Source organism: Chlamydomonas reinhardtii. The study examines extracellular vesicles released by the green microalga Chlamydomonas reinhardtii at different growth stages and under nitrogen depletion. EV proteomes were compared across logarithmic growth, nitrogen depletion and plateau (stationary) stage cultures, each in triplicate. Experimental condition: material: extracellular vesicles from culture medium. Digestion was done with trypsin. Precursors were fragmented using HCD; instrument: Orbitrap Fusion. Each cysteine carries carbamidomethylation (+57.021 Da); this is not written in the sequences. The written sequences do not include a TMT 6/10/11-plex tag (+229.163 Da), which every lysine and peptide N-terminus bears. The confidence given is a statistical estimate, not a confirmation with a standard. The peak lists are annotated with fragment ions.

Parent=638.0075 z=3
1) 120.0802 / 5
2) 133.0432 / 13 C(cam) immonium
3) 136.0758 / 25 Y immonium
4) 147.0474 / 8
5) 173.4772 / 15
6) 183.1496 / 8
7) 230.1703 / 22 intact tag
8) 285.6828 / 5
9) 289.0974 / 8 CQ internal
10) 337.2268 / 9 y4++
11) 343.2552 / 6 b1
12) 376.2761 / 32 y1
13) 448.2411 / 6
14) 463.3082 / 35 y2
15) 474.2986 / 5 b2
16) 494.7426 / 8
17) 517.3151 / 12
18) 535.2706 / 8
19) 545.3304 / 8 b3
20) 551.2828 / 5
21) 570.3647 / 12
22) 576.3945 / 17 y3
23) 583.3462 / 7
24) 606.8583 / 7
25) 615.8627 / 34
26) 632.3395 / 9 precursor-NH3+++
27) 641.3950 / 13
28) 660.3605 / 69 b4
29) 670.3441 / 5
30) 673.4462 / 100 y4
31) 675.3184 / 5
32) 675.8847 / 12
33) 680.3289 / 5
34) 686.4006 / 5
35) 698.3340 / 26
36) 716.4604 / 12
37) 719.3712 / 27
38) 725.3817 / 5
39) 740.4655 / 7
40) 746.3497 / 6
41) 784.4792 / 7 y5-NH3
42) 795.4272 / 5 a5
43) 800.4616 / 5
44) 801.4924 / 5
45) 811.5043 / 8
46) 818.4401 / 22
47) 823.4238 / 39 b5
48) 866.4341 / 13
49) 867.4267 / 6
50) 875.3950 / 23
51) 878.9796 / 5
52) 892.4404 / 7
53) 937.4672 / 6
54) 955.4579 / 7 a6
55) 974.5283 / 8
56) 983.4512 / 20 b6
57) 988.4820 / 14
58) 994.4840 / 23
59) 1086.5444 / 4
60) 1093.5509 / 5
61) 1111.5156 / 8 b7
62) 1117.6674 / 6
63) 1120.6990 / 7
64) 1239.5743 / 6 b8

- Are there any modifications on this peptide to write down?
  No, there is none to report.

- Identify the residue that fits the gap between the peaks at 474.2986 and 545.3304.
  The match is alanine (A): gap 71.0318, residue mass 71.0371.

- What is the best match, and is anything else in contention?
  1. IMADYCQQPLSK, 99%

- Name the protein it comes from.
  ATP-dependent Clp protease proteolytic subunit (CHLRE_12g500950v5, A8IJ60), residues 199 to 210.